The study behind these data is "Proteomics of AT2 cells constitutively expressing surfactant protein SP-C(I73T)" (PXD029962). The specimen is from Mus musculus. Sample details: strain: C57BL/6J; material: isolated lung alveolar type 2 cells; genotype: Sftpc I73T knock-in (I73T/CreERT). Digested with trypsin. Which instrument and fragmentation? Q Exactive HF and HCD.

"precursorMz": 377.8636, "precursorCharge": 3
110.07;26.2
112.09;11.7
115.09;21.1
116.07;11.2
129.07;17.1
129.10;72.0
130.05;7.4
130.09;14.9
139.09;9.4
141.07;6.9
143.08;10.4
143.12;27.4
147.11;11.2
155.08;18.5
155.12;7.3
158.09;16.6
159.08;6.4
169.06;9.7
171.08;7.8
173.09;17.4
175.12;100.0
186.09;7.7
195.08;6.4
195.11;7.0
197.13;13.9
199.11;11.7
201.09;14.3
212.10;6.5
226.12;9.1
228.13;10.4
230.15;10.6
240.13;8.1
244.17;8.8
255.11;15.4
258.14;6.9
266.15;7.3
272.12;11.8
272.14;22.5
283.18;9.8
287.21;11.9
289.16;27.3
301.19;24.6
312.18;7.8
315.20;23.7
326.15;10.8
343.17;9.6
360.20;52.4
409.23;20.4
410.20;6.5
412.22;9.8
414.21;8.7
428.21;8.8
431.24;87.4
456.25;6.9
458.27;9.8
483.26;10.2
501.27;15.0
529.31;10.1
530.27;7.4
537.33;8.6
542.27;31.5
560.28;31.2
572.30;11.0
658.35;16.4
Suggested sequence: TKAEAAEAANR
Chance of being right: 0.99
PTMs: none; Calculated mass: 1130.5680 Da; Precursor mass error: +0.9 ppm; Bonds covered: 8 of 10; Order not fixed by the main ion series: T1-K2, E4-A5
Peaks accounted for: 112.09 -> imm(R-NH3) | 115.09 -> internal AA-CO | 143.08 -> internal AA | 158.09 -> y1-NH3 | 173.09 -> internal AE-CO | 175.12 -> y1 | 186.09 -> internal AN | 201.09 -> internal AE | 230.15 -> b2 | 272.12 -> internal AEA | 272.14 -> y2-NH3 | 283.18 -> b3-H2O | 289.16 -> y2 | 301.19 -> b3 | 343.17 -> y3-NH3 | 360.20 -> y3 | 412.22 -> b4-H2O | 414.21 -> y4-NH3 | 431.24 -> y4 | 483.26 -> b5-H2O | 501.27 -> b5 | 542.27 -> y5-H2O | 560.28 -> y5 | 572.30 -> b6